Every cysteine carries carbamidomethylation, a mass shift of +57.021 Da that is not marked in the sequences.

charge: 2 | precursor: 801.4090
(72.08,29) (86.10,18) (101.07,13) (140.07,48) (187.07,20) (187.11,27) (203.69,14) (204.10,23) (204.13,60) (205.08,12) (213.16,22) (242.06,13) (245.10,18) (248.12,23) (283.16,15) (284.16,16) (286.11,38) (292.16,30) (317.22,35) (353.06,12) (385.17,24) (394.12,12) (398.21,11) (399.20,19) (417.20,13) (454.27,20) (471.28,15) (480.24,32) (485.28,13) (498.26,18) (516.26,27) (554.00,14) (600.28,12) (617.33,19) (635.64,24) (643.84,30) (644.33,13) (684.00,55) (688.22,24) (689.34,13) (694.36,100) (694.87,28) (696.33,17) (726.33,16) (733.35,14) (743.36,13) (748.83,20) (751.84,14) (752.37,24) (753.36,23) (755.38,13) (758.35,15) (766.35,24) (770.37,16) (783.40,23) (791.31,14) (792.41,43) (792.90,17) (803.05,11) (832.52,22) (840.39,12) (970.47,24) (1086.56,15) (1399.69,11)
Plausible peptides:
* VDTSLQNVQYHLGK (prob. 90%)
Mods: none | Monoisotopic mass: 1600.8209 Da | Matched intensity: 39% | Backbone bonds with an ion: 9 of 13 | Taxon: Haloferax mediterranei | Residues whose order the peaks leave open: V1-D2, S4-L5, V8-Q9, G13-K14
Ions assigned: y_2 = 204.13 | y_3 = 317.22 | y_4 = 454.27 | y_5 = 617.33 | y_9 = 1086.56 | y_11^2+ = 643.84 | y_12^2+ = 694.36 | b_5 = 516.26 | b_6 = 644.33 | b_7 = 758.35 | y_13-NH3^2+ = 743.36 | b_4-H2O = 385.17 | b_5-H2O = 498.26 | b_8-NH3 = 840.39 | a_2 = 187.11 | p-H2O^2+ = 792.41 | p-NH3^2+ = 792.90 | int(DTSL) = 417.20 | Imm-V = 72.08 | Imm-L/I = 86.10 | Imm-Q = 101.07

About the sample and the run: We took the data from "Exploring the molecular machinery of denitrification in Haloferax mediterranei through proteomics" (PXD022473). This one is from Haloferax mediterranei ATCC 33500. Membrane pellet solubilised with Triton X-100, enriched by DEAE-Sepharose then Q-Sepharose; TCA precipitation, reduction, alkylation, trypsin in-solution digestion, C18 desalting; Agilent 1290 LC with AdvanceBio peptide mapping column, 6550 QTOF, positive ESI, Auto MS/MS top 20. Conditions of this sample: strain: R-4 (ATCC 33500); material: membrane fraction (detergent micelles); genotype: wild type; treatment: anaerobic with 50 mM nitrate (denitrifying); time: 6 days anaerobic incubation; medium: 20% salt water with 0.5% yeast extract; extract: Triton X-100 solubilised membrane proteins; method: reversed-phase peptide LC, positive ESI QTOF, Auto MS/MS. Peptides were produced with trypsin as the protease. The technique used to fragment the peptides was CID.